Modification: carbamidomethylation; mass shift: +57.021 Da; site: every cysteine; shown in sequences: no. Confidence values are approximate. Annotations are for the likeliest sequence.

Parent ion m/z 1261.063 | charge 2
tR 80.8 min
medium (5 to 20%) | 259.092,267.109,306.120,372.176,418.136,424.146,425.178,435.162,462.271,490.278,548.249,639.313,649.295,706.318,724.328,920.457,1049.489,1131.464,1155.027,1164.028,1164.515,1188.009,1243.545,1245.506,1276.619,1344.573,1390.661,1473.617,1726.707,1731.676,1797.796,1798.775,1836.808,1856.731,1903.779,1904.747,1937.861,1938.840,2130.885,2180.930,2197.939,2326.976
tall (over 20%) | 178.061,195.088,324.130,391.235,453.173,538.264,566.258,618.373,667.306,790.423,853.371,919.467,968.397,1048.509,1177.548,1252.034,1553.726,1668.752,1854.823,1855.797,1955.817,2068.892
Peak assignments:
b2: 195.088
int. EE: 259.092
int. HE: 267.109
b3-18: 306.120
b3: 324.130
int. EEL: 372.176
y3: 391.235
a4: 425.178
b4-18: 435.162
b4: 453.173
y4: 462.271
a5: 538.264
b5-18: 548.249
b5: 566.258
y5: 618.373
a6: 639.313
b6-18: 649.295
b6: 667.306
b7-18: 706.318
b7: 724.328
y7: 790.423
b8: 853.371
y8: 919.467
b9: 968.397
y9: 1048.509
b10: 1131.464
y20(2+): 1164.028
y10: 1177.548
b21(2+): 1188.009
b11: 1245.506
y11: 1276.619
b12: 1344.573
y12: 1390.661
b13: 1473.617
y13: 1553.726
y14: 1668.752
y15: 1797.796
y16-18: 1836.808
y16: 1854.823
y17-18: 1937.861
y17-17: 1938.840
b19: 2130.885
Sequence: GHEELTGEDYNVEEEGDRAPFK 99%
Intensity explained: 76%
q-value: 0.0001
From protein: Large ribosomal subunit protein uL18 (rpl-5, P49405)
Position in protein: 121-142
Protein's organism: Caenorhabditis elegans
Measured neutral mass: 2520.111 Da
Residues the ladder does not order: G1-H2, G16-D17, P20-F21

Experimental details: The study covers Caenorhabditis elegans and Homo sapiens. The digest was prepared with trypsin. The peptide ions were fragmented by HCD; the mass spectrometer was Q Exactive HF.